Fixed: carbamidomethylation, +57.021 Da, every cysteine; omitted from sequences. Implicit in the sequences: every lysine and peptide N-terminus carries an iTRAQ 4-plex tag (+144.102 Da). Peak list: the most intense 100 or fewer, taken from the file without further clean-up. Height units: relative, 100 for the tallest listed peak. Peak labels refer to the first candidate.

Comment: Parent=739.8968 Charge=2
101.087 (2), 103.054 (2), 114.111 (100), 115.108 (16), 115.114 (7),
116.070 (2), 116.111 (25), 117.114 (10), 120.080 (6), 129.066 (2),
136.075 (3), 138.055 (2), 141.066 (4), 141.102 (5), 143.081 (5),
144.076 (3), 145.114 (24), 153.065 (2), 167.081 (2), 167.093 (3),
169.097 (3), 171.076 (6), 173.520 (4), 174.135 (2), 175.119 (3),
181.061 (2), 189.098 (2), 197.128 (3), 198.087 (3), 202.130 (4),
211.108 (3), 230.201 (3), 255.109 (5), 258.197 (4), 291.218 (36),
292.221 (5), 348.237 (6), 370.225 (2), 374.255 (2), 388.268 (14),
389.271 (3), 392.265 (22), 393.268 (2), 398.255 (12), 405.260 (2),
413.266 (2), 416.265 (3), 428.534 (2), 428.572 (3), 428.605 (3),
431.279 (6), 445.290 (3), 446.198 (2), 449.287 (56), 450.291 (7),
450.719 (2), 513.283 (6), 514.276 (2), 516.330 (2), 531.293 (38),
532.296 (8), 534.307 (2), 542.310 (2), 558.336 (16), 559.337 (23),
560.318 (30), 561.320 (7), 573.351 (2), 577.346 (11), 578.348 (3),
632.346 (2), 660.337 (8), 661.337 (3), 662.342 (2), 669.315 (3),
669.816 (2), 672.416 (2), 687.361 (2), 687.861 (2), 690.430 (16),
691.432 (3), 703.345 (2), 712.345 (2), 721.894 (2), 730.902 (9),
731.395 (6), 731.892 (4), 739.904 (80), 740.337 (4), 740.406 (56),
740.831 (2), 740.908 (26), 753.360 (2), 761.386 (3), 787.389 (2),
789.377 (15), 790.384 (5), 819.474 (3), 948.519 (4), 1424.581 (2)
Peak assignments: tag reporter 114.11, tag reporter 115.11, tag reporter 115.11, tag reporter 116.11, tag reporter 117.11, a1+ 230.20, b1+ 258.20, y1+ 291.22, y1+ iso1 292.22, y2-H2O+ 374.26, a3+ 388.27, a3+ iso1 389.27, y2+ 392.27, y2+ iso1 393.27, b3-H2O+ 398.26, b3+ 416.27, y3-H2O+ 431.28, y3+ 449.29, y3+ iso1 450.29, b4-H2O+ 513.28, b4+ 531.29, b4+ iso1 532.30, y4-H2O+ 559.34, y4-NH3+ 560.32, y4-NH3+ iso1 561.32, y4+ 577.35, y4+ iso1 578.35, a5+ 632.35, b5+ 660.34, b5+ iso1 661.34, b5+ iso2 662.34, y5-H2O+ 672.42, y5+ 690.43, y5+ iso1 691.43, parent-H2O++ 730.90, parent++ 739.90, parent++ iso1 740.41, parent++ iso2 740.91, a6+ 761.39, b6+ 789.38, b6+ iso1 790.38, y6+ 819.47, y7+ 948.52
Interpretation: IASDEEIQGTK, secure, 99%
Modifications: only the fixed ones | Formula: C57[13C]6H107N15[15N]2O23 | Explained intensity: 78% | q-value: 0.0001 | Protein's organism: Homo sapiens | Measured neutral mass: 1477.779 Da

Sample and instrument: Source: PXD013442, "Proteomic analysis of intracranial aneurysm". Sample: Homo sapiens. Sample conditions: material: brain vessel tissue; groups in itraq mix: control and three intracranial aneurysm subgroups (pooled). The digestion used trypsin. The spectra come from LTQ Orbitrap, and fragmentation was by HCD.